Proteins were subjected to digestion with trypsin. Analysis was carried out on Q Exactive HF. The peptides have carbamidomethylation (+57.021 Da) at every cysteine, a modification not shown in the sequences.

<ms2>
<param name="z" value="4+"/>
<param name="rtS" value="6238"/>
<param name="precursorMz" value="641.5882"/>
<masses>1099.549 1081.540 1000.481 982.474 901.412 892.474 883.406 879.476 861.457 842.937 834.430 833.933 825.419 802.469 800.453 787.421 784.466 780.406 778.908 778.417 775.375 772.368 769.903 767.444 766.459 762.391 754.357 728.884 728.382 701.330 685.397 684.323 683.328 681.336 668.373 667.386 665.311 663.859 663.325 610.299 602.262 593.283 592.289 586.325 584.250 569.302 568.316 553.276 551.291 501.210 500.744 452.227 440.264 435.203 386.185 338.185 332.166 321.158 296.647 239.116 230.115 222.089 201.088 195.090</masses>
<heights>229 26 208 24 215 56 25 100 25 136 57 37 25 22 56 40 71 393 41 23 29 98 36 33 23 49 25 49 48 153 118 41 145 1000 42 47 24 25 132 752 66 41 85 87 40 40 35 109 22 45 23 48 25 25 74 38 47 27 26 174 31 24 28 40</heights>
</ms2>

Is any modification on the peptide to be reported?
No, there is none to report.

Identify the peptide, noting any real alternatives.
THFDTVAEVVKVETQVVAGTNYR, firm

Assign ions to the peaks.
201.088 is int. AE, 230.115 is int. TQ, 239.116 is b2, 296.647 is y5-H2O++, 321.158 is y2-NH3, 332.166 is y6-H2O++, 338.185 is y2, 386.185 is b3, 435.203 is y3-NH3, 452.227 is y3, 500.744 is b9++, 501.210 is b4, 553.276 is y4, 584.250 is b5-H2O, 592.289 is y5-H2O, 602.262 is b5, 610.299 is y5, 663.325 is y6-H2O, 663.859 is b12++, 681.336 is y6, 701.330 is b6, 728.382 is b13++, 728.884 is b13++ isotope, 754.357 is b7-H2O, 762.391 is y7-H2O, 769.903 is b14-H2O++, 772.368 is b7, 778.908 is b14++, 780.406 is y7, 833.933 is b15-H2O++, 834.430 is b15-NH3++, 842.937 is b15++, 861.457 is y8-H2O, 879.476 is y8, 883.406 is b8-H2O, 892.474 is b16++, 901.412 is b8, 982.474 is b9-H2O, 1000.481 is b9, 1081.540 is b10-H2O, 1099.549 is b10